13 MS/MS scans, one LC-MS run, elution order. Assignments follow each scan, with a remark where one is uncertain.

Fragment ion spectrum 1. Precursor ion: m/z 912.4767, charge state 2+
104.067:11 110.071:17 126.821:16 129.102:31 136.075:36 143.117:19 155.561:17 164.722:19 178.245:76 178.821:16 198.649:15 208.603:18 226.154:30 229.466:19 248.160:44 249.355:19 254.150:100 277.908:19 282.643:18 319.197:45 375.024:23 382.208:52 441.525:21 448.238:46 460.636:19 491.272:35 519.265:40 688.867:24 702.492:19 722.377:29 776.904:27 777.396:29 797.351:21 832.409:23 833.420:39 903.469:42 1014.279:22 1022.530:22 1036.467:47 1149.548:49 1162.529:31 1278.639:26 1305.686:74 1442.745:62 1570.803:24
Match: [Delta:H(2)C(2)]-VQQHGTTEEIKVEATK (85%)
Mods: an acetaldehyde adduct on the N-terminus
Calculated monoisotopic mass: 1822.9425 Da
Share of listed intensity explained: 57%
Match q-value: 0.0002
Measured neutral mass: 1822.939 Da
Order taken from the database: V1-Q2, G5-E9, K11-V12, T15-K16
Annotated peaks:
248.160,y2+
319.197,y3+
448.238,y4+
1305.686,y12+
1442.745,y13+
1570.803,y14+
254.150,b2+
382.208,b3+
519.265,b4+
1036.467,b9+
1149.548,b10+
688.867,b12++
129.102,y1-H2O+
776.904,y14-H2O++
777.396,y14-NH3++
226.154,a2+
491.272,a4+
903.469,precursor-H2O++
110.071,Imm-H

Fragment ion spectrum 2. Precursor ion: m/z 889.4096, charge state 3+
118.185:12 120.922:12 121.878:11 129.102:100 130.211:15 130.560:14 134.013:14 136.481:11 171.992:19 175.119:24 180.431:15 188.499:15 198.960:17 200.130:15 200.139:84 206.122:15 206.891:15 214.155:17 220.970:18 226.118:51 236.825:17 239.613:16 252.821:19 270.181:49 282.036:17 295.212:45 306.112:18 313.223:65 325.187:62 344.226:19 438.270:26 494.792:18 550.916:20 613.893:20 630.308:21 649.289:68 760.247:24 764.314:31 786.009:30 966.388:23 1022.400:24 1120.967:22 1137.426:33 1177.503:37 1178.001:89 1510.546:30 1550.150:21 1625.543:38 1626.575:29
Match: unknown
Measured neutral mass: 2665.207 Da

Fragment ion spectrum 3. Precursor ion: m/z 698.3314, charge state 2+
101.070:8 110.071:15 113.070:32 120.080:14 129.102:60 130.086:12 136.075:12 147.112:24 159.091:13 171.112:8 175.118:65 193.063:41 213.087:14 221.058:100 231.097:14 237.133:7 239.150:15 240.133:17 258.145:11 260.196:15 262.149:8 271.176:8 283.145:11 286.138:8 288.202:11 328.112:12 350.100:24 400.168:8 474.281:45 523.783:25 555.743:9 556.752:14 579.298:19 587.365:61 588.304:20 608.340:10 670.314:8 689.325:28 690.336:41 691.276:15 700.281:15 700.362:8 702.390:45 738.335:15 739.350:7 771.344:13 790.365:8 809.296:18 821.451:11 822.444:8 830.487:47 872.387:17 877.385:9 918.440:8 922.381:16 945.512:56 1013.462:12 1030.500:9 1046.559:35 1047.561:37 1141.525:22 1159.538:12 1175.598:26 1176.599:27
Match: GM[Dioxidation]ETDKDIWIR (85%)
Mods: dioxidation on M2
Molecular formula: C59H94N16O21S
Calculated monoisotopic mass: 1394.6500 Da
Share of listed intensity explained: 58%
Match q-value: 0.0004
Measured neutral mass: 1394.648 Da
Order taken from the database: G1-M2
Annotated peaks:
175.118,y1+
288.202,y2+
474.281,y3+
587.365,y4+
702.390,y5+
830.487,y6+
945.512,y7+
1046.559,y8+
523.783,y8++
1175.598,y9+
588.304,y9++
221.058,b2+
350.100,b3+
809.296,b7+
922.381,b8+
271.176,y2-NH3+
579.298,y9-H2O++
193.063,a2+
689.325,precursor-H2O++
213.087,ET-H2O internal
231.097,ET internal
159.091,Imm-W
1047.561,y8+ M+1
1176.599,y9+ M+1

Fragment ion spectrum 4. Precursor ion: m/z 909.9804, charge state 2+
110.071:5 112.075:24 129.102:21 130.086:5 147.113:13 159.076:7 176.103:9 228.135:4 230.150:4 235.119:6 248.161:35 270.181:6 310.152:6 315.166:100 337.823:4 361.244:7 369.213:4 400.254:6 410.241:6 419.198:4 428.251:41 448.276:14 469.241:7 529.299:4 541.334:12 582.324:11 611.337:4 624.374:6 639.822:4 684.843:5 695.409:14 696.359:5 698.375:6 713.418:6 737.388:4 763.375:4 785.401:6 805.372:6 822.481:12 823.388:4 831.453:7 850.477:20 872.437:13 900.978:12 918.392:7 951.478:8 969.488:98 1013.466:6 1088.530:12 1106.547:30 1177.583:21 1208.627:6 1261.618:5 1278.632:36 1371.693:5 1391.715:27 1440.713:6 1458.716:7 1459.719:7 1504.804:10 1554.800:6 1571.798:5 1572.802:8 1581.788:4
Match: SAK[Formyl]LLTAHPSSSYSLTK (80%); or [Formyl]-SAKLLTAHPSSSYSLTK (5%)
Too few site-determining ions to place the modification firmly.
Measured neutral mass: 1817.946 Da
Annotated peaks, taking the likeliest candidate:
147.113,y1+
248.161,y2+
361.244,y3+
448.276,y4+
611.337,y5+
698.375,y6+
785.401,y7+
872.437,y8+
969.488,y9+
1106.547,y10+
1177.583,y11+
1278.632,y12+
639.822,y12++
1391.715,y13+
696.359,y13++
1504.804,y14+
159.076,b2+
315.166,b3+
428.251,b4+
541.334,b5+
713.418,b7+
850.477,b8+
1208.627,b12+
1371.693,b13+
1458.716,b14+
1571.798,b15+
129.102,y1-H2O+
130.086,y1-NH3+
230.150,y2-H2O+
951.478,y9-H2O+
1088.530,y10-H2O+
410.241,b4-H2O+
624.374,b6-H2O+
695.409,b7-H2O+
1440.713,b14-H2O+
400.254,a4+
822.481,a8+
900.978,precursor-H2O++
228.135,AK[Formyl] internal
235.119,HP internal
270.181,K[Formyl]L internal
310.152,TAH internal
110.071,Imm-H
1459.719,b14+ M+1
1572.802,b15+ M+1

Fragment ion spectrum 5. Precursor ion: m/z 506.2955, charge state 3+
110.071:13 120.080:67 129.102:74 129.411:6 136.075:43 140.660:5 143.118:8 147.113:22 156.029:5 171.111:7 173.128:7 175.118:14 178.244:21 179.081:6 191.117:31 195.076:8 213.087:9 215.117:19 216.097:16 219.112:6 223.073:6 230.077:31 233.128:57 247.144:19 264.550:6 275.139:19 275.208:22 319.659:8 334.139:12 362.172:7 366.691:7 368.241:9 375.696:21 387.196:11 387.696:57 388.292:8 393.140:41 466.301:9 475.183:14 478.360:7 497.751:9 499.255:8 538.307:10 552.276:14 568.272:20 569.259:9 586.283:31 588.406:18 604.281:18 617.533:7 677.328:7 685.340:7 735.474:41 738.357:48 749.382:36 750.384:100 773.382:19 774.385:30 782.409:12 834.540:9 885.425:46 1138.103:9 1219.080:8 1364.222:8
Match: [Acetyl]-KVDNSPVFTVIKK (75%)
Measured neutral mass: 1515.865 Da
Annotated peaks:
147.113,y1+
275.208,y2+
388.292,y3+
588.406,y5+
735.474,y6+
368.241,y6++
834.540,y7+
466.301,y8++
171.111,b1+
499.255,b4+
586.283,b5+
782.409,b7+
129.102,y1-H2O+
568.272,b5-H2O+
569.259,b5-NH3+
143.118,a1+
120.080,Imm-F

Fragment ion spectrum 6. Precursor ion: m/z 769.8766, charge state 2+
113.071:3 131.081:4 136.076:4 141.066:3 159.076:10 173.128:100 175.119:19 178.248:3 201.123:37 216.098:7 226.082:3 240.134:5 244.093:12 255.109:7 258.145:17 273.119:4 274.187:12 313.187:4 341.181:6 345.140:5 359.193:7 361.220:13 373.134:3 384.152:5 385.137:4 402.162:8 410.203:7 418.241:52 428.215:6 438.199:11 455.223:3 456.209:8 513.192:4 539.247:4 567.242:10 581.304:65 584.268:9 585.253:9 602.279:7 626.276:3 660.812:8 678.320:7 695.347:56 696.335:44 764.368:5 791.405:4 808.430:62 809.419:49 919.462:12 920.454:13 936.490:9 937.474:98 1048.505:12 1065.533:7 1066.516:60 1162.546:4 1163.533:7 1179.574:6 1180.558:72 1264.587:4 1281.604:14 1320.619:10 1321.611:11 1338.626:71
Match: SLGTNEQ[Deamidated]LNYGSVR (65%); or SLGTNEQLN[Deamidated]YGSVR (30%)
Too few site-determining ions to place the modification firmly.
Measured neutral mass: 1537.739 Da
Annotated peaks, taking the likeliest candidate:
175.119,y1+
274.187,y2+
361.220,y3+
418.241,y4+
581.304,y5+
695.347,y6+
808.430,y7+
937.474,y8+
1066.516,y9+
1180.558,y10+
1281.604,y11+
1338.626,y12+
201.123,b2+
258.145,b3+
359.193,b4+
602.279,b6+
678.320,y6-NH3+
791.405,y7-NH3+
919.462,y8-H2O+
920.454,y8-NH3+
1048.505,y9-H2O+
1162.546,y10-H2O+
1163.533,y10-NH3+
1264.587,y11-NH3+
1320.619,y12-H2O+
1321.611,y12-NH3+
660.812,y12-H2O++
240.134,b3-H2O+
341.181,b4-H2O+
455.223,b5-H2O+
456.209,b5-NH3+
584.268,b6-H2O+
585.253,b6-NH3+
173.128,a2+
131.081,GT-CO internal
141.066,GT-H2O internal
159.076,GT internal
216.098,TN internal
226.082,NE-H2O internal
244.093,NE internal
255.109,GTN-H2O internal
273.119,GTN internal
345.140,TNE internal
373.134,NEQ[Deamidated] internal
402.162,GTNE internal
136.076,Imm-Y

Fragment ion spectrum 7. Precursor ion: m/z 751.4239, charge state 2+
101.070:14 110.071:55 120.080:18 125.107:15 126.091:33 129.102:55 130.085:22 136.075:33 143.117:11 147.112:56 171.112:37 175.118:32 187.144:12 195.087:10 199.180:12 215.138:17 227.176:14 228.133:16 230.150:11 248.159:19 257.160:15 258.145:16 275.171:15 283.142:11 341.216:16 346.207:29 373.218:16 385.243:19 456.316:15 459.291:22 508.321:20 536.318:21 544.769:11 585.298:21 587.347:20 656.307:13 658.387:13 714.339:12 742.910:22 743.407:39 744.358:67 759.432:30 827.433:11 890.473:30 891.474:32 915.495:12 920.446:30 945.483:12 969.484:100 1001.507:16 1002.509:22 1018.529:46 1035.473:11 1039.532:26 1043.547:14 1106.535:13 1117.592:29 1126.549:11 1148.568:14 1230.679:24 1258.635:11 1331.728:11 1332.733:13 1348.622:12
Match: [Acetyl]-KTLVQMTAQLAQK (90%)
Mods: acetylation on the N-terminus
Molecular formula: C65H116N18O20S
Calculated monoisotopic mass: 1500.8334 Da
Share of listed intensity explained: 47%
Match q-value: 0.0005
Measured neutral mass: 1500.833 Da
Order taken from the database: none
Annotated peaks:
147.112,y1+
275.171,y2+
346.207,y3+
459.291,y4+
587.347,y5+
658.387,y6+
759.432,y7+
890.473,y8+
1018.529,y9+
1117.592,y10+
1230.679,y11+
1331.728,y12+
171.112,b1+
385.243,b3+
743.407,b6+
915.495,b8+
1043.547,b9+
129.102,y1-H2O+
130.085,y1-NH3+
257.160,y2-H2O+
258.145,y2-NH3+
1001.507,y9-NH3+
827.433,b7-NH3+
143.117,a1+
742.910,precursor-NH3++
341.216,LVQ internal
101.070,Imm-Q
891.474,y8+ M+1
1332.733,y12+ M+1

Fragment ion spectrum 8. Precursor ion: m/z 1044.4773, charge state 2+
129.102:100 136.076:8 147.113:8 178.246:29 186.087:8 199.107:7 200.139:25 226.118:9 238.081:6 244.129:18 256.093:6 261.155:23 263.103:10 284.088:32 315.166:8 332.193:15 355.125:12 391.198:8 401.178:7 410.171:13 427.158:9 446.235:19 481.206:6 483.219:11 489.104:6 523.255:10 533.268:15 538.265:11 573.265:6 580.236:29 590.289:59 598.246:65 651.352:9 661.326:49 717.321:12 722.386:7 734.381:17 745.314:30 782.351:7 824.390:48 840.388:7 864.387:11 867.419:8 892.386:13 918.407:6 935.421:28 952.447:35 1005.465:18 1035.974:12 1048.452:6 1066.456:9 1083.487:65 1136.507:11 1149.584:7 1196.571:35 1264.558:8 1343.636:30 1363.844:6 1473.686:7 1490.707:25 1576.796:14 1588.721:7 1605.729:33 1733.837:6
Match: D[Dehydrated]GEAKDFFLMQYAGSNANK (60%); or DGE[Dehydrated]AKDFFLMQYAGSNANK (30%)
Too few site-determining ions to place the modification firmly.
Measured neutral mass: 2086.940 Da
Annotated peaks, taking the likeliest candidate:
147.113,y1+
261.155,y2+
332.193,y3+
446.235,y4+
533.268,y5+
590.289,y6+
661.326,y7+
824.390,y8+
952.447,y9+
1083.487,y10+
1196.571,y11+
1343.636,y12+
1490.707,y13+
1605.729,y14+
1733.837,y15+
867.419,y15++
284.088,b3+
355.125,b4+
483.219,b5+
598.246,b6+
745.314,b7+
892.386,b8+
1005.465,b9+
1136.507,b10+
1264.558,b11+
129.102,y1-H2O+
244.129,y2-NH3+
315.166,y3-NH3+
573.265,y6-NH3+
935.421,y9-NH3+
1066.456,y10-NH3+
1473.686,y13-NH3+
1588.721,y14-NH3+
580.236,b6-H2O+
256.093,a3+
717.321,a7+
864.387,a8+
186.087,NA internal
200.139,AK internal
263.103,DF internal
391.198,KDF internal
410.171,DFF internal
523.255,DFFL internal
538.265,KDFF internal
136.076,Imm-Y

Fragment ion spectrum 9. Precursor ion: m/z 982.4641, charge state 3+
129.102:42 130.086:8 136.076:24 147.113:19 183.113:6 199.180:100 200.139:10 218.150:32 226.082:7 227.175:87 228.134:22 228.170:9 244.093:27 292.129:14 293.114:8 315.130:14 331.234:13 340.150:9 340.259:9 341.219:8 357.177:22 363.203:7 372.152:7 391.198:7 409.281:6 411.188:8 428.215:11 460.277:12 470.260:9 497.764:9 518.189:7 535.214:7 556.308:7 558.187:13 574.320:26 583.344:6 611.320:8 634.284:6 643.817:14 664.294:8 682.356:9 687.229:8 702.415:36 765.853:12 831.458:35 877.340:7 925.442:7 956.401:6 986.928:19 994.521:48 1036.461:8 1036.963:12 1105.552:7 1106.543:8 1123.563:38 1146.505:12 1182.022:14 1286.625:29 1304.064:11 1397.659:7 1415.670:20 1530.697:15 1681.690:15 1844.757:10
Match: LLLNEAGYVKYC[Trioxidation]DEYEYEKNEIAK (90%)
Mods: trioxidation on C12
Molecular formula: C131H197N29O46S
Calculated monoisotopic mass: 2944.3688 Da
Share of listed intensity explained: 83%
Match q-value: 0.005
Measured neutral mass: 2944.370 Da
Order taken from the database: N4-E5, G7-Y8, C12-E14
Annotated peaks:
147.113,y1+
218.150,y2+
331.234,y3+
460.277,y4+
574.320,y5+
702.415,y6+
831.458,y7+
994.521,y8+
497.764,y8++
1123.563,y9+
1286.625,y10+
643.817,y10++
1681.690,y13+
1844.757,y14+
986.928,y15++
1036.461,y16++
1146.505,y18++
1182.022,y19++
227.175,b2+
340.259,b3+
583.344,b5+
129.102,y1-H2O+
130.086,y1-NH3+
200.139,y2-H2O+
556.308,y5-H2O+
1105.552,y9-H2O+
1106.543,y9-NH3+
199.180,a2+
226.082,NE-H2O internal
228.134,LN internal
228.170,VK internal
244.093,NE internal
292.129,AGY internal
293.114,EY internal
315.130,NEA internal
341.219,LLN internal
357.177,LNE internal
372.152,NEAG internal
391.198,AGYV internal
428.215,LNEA internal
470.260,LLNE internal
558.187,KYC[Trioxidation]D internal
136.076,Imm-Y
1036.963,y16++ M+1

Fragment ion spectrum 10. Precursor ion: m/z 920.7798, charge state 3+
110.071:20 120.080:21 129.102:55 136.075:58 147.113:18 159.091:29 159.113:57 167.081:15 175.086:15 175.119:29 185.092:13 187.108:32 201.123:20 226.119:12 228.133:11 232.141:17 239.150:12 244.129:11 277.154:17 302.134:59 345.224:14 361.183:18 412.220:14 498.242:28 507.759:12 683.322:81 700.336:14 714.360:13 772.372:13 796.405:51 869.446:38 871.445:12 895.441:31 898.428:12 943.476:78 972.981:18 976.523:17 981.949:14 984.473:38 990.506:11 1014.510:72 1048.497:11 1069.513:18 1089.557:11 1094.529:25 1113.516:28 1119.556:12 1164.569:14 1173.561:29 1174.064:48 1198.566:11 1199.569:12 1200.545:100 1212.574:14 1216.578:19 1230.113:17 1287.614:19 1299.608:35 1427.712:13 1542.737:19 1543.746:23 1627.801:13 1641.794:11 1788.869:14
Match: unassigned
Measured neutral mass: 2759.318 Da

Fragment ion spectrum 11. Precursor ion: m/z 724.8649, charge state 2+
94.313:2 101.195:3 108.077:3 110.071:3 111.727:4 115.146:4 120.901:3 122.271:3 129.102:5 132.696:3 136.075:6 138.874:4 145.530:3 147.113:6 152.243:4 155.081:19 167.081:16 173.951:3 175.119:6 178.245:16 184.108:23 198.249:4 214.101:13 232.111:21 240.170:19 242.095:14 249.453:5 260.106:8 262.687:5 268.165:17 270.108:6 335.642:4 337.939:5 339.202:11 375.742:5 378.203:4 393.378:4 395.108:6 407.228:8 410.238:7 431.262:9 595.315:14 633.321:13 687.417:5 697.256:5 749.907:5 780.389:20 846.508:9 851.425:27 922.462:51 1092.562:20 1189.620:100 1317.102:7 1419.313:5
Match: QMPGIAAFSDE[Methyl]LR (85%)
Mods: methylation on E11
Molecular formula: C63H101N17O20S
Calculated monoisotopic mass: 1447.7129 Da
Share of listed intensity explained: 60%
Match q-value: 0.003
Measured neutral mass: 1447.715 Da
Order taken from the database: Q1-M2, G4-I5, S9-D10, E11-L12
Annotated peaks:
175.119,y1+
431.262,y3+
633.321,y5+
780.389,y6+
851.425,y7+
922.462,y8+
1092.562,y10+
1189.620,y11+
595.315,y11++
260.106,b2+
242.095,b2-H2O+
232.111,a2+
155.081,PG internal
268.165,PGI internal
339.202,PGIA internal
410.238,PGIAA internal

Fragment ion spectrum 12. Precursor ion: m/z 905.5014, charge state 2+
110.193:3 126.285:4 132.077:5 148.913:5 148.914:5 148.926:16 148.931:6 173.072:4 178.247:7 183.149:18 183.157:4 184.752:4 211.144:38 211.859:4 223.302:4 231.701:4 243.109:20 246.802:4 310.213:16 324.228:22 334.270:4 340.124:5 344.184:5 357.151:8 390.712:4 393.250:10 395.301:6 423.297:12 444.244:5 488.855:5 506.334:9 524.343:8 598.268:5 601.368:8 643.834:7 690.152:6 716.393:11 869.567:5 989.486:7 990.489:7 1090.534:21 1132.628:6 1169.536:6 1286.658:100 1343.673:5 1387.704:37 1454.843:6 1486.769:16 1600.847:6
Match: LPIVTPVTSADDILEAR (99%)
Mods: none
Molecular formula: C80H136N20O27
Calculated monoisotopic mass: 1808.9884 Da
Share of listed intensity explained: 64%
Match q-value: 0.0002
Measured neutral mass: 1808.988 Da
Cleavage: one end was not made by the enzyme
Order taken from the database: L1-P2, P6-V7, S9-D11, I13-R17
Annotated peaks:
601.368,y5+
716.393,y6+
989.486,y9+
1090.534,y10+
1286.658,y12+
643.834,y12++
1387.704,y13+
1486.769,y14+
211.144,b2+
324.228,b3+
423.297,b4+
524.343,b5+
506.334,b5-H2O+
183.149,a2+
395.301,a4+
310.213,PIV internal
990.489,y9+ M+1

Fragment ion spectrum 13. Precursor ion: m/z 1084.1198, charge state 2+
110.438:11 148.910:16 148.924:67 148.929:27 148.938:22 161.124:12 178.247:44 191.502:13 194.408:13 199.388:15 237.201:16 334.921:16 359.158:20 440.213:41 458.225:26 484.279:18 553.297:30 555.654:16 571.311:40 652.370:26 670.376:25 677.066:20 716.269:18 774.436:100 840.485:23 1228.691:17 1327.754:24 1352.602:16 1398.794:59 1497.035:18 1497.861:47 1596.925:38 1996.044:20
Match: SVGDVIVVAVQNVIPSSDIKK (90%)
Mods: none
Molecular formula: C96H167N25O31
Calculated monoisotopic mass: 2166.2260 Da
Share of listed intensity explained: 56%
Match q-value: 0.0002
Measured neutral mass: 2166.225 Da
Cleavage: one end was not made by the enzyme
Order taken from the database: S1-D4, Q11-I14, P15-K21
Annotated peaks:
774.436,y7+
1228.691,y11+
1327.754,y12+
1398.794,y13+
1497.861,y14+
1596.925,y15+
359.158,b4+
458.225,b5+
571.311,b6+
670.376,b7+
840.485,b9+
440.213,b5-H2O+
553.297,b6-H2O+
652.370,b7-H2O+

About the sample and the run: The sample was prepared from Prevotella intermedia ATCC 25611 = DSM 20706. Recorded for this sample: strain: ATCC 25611. The peptides result from digestion with trypsin. The measurements were made on Orbitrap Fusion Lumos.